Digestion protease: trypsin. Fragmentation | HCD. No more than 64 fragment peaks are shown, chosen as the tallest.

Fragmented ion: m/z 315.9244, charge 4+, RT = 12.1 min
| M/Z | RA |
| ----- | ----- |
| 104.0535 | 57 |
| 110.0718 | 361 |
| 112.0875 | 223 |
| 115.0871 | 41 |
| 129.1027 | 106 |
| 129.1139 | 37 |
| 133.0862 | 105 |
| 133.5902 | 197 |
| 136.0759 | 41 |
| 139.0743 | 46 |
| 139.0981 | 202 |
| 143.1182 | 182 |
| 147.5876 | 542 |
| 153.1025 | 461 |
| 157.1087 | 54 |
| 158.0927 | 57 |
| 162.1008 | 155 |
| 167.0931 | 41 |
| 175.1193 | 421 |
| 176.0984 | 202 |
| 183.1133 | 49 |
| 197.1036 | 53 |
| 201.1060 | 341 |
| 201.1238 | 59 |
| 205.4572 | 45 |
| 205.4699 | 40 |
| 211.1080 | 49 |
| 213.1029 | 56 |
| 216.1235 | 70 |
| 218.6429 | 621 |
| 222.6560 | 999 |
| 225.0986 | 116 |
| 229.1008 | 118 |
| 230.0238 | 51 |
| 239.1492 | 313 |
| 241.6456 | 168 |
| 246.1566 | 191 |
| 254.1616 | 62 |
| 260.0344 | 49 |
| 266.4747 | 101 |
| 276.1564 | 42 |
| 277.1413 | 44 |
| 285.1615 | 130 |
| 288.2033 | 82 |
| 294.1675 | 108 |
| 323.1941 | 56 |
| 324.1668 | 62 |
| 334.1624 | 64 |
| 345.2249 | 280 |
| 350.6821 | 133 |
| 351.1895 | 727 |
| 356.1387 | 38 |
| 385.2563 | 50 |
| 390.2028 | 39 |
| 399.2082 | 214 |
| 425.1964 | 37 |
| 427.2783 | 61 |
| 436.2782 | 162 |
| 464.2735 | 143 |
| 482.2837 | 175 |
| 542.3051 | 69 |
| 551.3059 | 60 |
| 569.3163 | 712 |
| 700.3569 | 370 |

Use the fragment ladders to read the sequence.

Precursor: m/z 315.9244; charge: 4+; neutral mass: 1259.668 Da.

y series, read from the C-terminus, beginning at water plus a proton (19.018):
y1 175.1193: +156.1015 = R
y2 246.1566: +71.0373 = A
y3 345.2249: +99.0683 = V
y4 482.2837: +137.0588 = H
y5 569.3163: +87.0326 = S
y6 700.3569: +131.0406 = M
Subtracting the last y ion from MH+: 560.32 = an unresolved gap

b ions: N-terminus first, starting mass one proton (1.007):
b2 294.1675: +293.1602 = maybe H + R; order not shown
b3 351.1895: +57.0220 = G
b4 464.2735: +113.0840 = L/I

Given the precursor mass, the b ion at 464.2735 and the y ion at 700.3569 break bonds that are 97.05 apart: P

Reading, N- to C-terminus: (293.1602 Da)GLPMSHVAR (unresolved stretches are given as masses). L = Leu or Ile.

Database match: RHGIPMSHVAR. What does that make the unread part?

RH accounts for the 293.1602 gap (calc. 293.160).
The peptide's calculated mass is 1259.667 Da.

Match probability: 99%
Peaks accounted for: 175.1193 = y1; 246.1566 = y2; 345.2249 = y3; 482.2837 = y4; 241.6456 = y4^2+; 569.3163 = y5; 285.1615 = y5^2+; 700.3569 = y6; 350.6821 = y6^2+; 399.2082 = y7^2+; 266.4747 = y7^3+; 294.1675 = b2; 147.5876 = b2^2+; 351.1895 = b3; 176.0984 = b3^2+; 464.2735 = b4; 390.2028 = b7^2+; 157.1087 = y1-H2O; 158.0927 = y1-NH3; 551.3059 = y5-H2O; 276.1564 = b2-H2O; 277.1413 = b2-NH3; 139.0743 = b2-NH3^2+; 334.1624 = b3-NH3; 167.0931 = b3-H2O^2+; 129.1139 = a1; 323.1941 = a3; 436.2782 = a4; 197.1036 = SH-CO internal; 201.1060 = PM-CO internal; 225.0986 = SH internal; 229.1008 = PM internal; 324.1668 = SHV internal; 356.1387 = MSH internal; 104.0535 = Imm-M; 110.0718 = Imm-H; 112.0875 = Imm-R-NH3